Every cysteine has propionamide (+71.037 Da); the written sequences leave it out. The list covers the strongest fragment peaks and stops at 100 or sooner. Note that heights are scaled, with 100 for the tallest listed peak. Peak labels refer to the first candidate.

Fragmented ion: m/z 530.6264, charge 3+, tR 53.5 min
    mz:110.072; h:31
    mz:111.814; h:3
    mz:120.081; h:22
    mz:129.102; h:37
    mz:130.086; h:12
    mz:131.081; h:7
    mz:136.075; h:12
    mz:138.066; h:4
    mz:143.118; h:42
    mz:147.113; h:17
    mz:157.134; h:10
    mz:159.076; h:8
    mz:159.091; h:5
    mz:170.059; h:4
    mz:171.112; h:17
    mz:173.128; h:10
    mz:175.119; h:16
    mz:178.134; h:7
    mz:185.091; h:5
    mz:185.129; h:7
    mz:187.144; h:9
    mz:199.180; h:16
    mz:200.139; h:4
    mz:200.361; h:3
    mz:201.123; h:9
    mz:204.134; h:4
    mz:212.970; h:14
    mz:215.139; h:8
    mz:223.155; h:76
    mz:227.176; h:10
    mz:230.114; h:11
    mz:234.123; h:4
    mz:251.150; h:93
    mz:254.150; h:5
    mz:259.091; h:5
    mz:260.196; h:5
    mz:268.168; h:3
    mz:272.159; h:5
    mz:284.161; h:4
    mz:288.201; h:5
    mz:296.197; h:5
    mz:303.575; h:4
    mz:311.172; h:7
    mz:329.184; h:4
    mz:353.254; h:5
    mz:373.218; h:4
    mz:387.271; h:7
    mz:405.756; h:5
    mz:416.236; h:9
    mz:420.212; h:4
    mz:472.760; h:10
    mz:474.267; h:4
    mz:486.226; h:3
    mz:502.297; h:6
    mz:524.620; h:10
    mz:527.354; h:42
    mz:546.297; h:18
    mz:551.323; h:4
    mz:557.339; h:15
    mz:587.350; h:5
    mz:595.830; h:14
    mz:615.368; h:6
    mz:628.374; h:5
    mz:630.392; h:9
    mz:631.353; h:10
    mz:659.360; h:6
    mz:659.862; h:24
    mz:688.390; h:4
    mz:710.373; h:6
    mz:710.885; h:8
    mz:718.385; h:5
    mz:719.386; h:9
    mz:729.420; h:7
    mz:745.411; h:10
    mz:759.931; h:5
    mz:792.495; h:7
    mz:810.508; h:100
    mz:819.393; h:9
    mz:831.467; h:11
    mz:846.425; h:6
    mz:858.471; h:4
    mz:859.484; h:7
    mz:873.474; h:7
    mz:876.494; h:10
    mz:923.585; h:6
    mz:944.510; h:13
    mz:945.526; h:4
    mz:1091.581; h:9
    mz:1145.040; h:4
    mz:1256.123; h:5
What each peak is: y1 = 175.119, y2 = 288.201, y3 = 387.271, y4 = 502.297, y5 = 630.392, y6 = 745.411, y6(2+) = 373.218, y7 = 873.474, y8 = 944.510, y8(2+) = 472.760, y9 = 1091.581, y9(2+) = 546.297, y10(2+) = 595.830, y11(2+) = 631.353, y12(2+) = 659.862, y13(2+) = 710.373, b2 = 171.112, b3 = 272.159, b4 = 329.184, b3-18 = 254.150, b4-18 = 311.172, a2 = 143.118, parent-18(3+) = 524.620, int. TGA = 230.114, imm(F) = 120.081
Best candidate: GLTGAVFAQDKDVLR (confidence 0.99)
PTMs: none
Formula: C70H116N20O22
Monoisotopic mass: 1588.8573 Da
Precursor error: +0.0 ppm
Matched intensity: 27%
Protein match: Delta-1-pyrroline-5-carboxylate dehydrogenase, mitochondrial (ALDH4A1, A7YWE4)
Position in protein: 477-491
Taxon: Bos taurus
Measured neutral mass: 1588.857 Da
Residues the ladder does not order: G1-L2

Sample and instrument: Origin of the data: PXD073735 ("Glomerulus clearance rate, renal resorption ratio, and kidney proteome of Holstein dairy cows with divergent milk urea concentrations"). The sample comes from Bos taurus. The peptides come from proteins digested with trypsin. The instrument was Q Exactive HF.